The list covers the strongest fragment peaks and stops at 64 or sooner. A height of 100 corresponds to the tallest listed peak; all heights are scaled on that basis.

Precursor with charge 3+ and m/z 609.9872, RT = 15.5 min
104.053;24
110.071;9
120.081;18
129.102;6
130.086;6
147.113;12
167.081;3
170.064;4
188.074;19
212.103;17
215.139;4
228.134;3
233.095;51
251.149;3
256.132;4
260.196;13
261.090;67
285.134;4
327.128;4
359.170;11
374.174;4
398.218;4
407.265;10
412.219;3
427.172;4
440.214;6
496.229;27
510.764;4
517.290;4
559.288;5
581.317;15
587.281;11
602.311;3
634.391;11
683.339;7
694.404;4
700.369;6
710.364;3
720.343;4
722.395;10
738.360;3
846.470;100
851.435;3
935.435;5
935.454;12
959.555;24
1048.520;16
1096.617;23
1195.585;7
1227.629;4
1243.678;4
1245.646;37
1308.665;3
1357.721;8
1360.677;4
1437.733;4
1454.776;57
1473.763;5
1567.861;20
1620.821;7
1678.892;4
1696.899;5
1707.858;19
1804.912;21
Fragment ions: 147.113 = y1 +K, 260.196 = y2 +L, 407.265 = y3 +F, 634.391 = y5 +NL, 846.470 = y7 +PD, 959.555 = y8 +I, 1096.617 = y9 +H, 1243.678 = y10 +F, 1357.721 = y11 +N, 1454.776 = y12 +P, 1567.861 = y13 +L, 1696.899 = y14 +E, 261.090 = b2 +ME, 374.174 = b3 +L, 129.102 = y1-H2O, 130.086 = y1-NH3, 1678.892 = y14-H2O, 233.095 = a2, 212.103 = internal-PN, 228.134 = internal-NL, 251.149 = internal-HI, 285.134 = internal-FH, 327.128 = internal-PDN, 359.170 = internal-PNF, 398.218 = internal-FHI, 440.214 = internal-IPDN, 496.229 = internal-PNFH, 587.281 = internal-PDNLF, 700.369 = internal-PDNLFL, 104.053 = immonium M, 110.071 = immonium H, 120.081 = immonium F
Assignment: MELPNFHIPDNLFLK, very high
PTMs: none | Elemental formula: C86H130N20O22S | Theoretical neutral mass: 1826.9389 Da | Precursor error: +0.5 ppm | Share of listed intensity explained: 69% | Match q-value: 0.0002 | Precursor neutral mass: 1826.940 Da

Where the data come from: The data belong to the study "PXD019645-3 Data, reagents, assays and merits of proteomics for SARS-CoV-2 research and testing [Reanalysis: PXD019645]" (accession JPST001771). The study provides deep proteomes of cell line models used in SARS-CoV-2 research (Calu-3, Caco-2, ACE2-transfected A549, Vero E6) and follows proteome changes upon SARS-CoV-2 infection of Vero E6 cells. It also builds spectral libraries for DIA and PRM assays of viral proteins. Cell lysates digested, peptides fractionated into many fractions (possibly stable isotope labelled), analysed by LC-MS/MS on an Orbitrap Fusion Lumos; reanalysed with MaxQuant. Experimental condition: material: cells. Peptides were generated by digestion with trypsin. Analysis was carried out on Orbitrap Fusion Lumos.